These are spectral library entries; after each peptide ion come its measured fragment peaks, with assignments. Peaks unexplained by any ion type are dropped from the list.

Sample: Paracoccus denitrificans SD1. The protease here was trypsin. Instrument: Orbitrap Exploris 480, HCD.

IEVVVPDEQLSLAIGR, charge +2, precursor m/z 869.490
1) (1495.846;30) <y14>
2) (1396.780;78) <y13>
3) (1297.711;174) <y12>
4) (1198.642;999) <y11>
5) (1181.616;12) <y11-NH3>
6) (1101.592;30) <y10>
7) (986.562;61) <y9>
8) (857.518;27) <y8>
9) (729.458;18) <y7>
10) (649.357;36) <y12²⁺>
11) (616.376;32) <y6>
12) (599.824;91) <y11²⁺>
13) (583.273;12) <int PDEQL>
14) (540.340;40) <b5>
15) (529.344;13) <y5>
16) (512.344;22) <a5>
17) (470.188;11) <int PDEQ>
18) (441.270;286) <b4>
19) (427.255;69) <int EVVV>
20) (416.262;26) <y4>
21) (413.276;89) <a4>
22) (345.226;15) <y3>
23) (342.202;386) <b3>
24) (328.186;80) <int EVV>
25) (310.177;16) <int EVV-H2O>
26) (298.212;27) <int VVV>
27) (243.134;275) <b2>
28) (232.140;36) <y2>
29) (229.118;25) <int EV>
30) (215.139;52) <a2>
31) (199.144;76) <int VV>
32) (171.149;35) <int VV-CO>
Confidence: 99%

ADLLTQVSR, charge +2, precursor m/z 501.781
1) (931.516;23) <y8>
2) (816.493;70) <y7>
3) (703.409;285) <y6>
4) (685.402;31) <y6-H2O>
5) (590.325;567) <y5>
6) (572.313;18) <y5-H2O>
7) (492.777;16) <parent-H2O²⁺>
8) (489.278;112) <y4>
9) (399.745;43) <y7-H2O²⁺>
10) (361.219;59) <y3>
11) (300.155;251) <b3>
12) (272.159;46) <a3>
13) (262.151;55) <y2>
14) (230.114;28) <int TQ>
15) (229.119;33) <int DL>
16) (227.175;39) <int LL>
17) (215.139;41) <int LT>
18) (201.123;51) <int DL-CO>
19) (199.180;76) <int LL-CO>
20) (197.128;41) <int LT-H2O>
21) (187.144;22) <int LT-CO>
22) (187.071;115) <b2>
23) (175.119;75) <y1>
24) (159.077;58) <a2>
25) (101.071;17) <Q immonium>
26) (86.097;999) <L/I immonium>
27) (74.061;16) <T immonium>
28) (72.081;56) <V immonium>
Confidence: 99%

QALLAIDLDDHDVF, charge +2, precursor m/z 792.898
1) (1272.623;306) <y11>
2) (1159.525;559) <y10>
3) (1088.492;411) <y9>
4) (975.409;488) <y8>
5) (860.377;119) <y7>
6) (784.388;115) <parent-NH3²⁺>
7) (783.896;260) <parent-H2O²⁺>
8) (651.823;335) <b12-H2O²⁺>
9) (517.242;275) <y4>
10) (480.282;270) <b5-NH3>
11) (479.299;131) <b5-H2O>
12) (409.244;447) <b4-NH3>
13) (313.187;981) <b3>
14) (300.154;135) <int AID>
15) (296.160;269) <b3-NH3>
16) (295.177;137) <b3-H2O>
17) (229.118;128) <int ID>
18) (227.175;221) <int LL>
19) (200.103;705) <b2>
20) (199.180;135) <int LL-CO>
21) (185.129;225) <int AL>
22) (182.093;222) <b2-H2O>
23) (172.108;464) <a2>
24) (157.133;228) <int AL-CO>
25) (120.081;999) <F immonium>
26) (110.072;403) <H immonium>
Confidence: 99%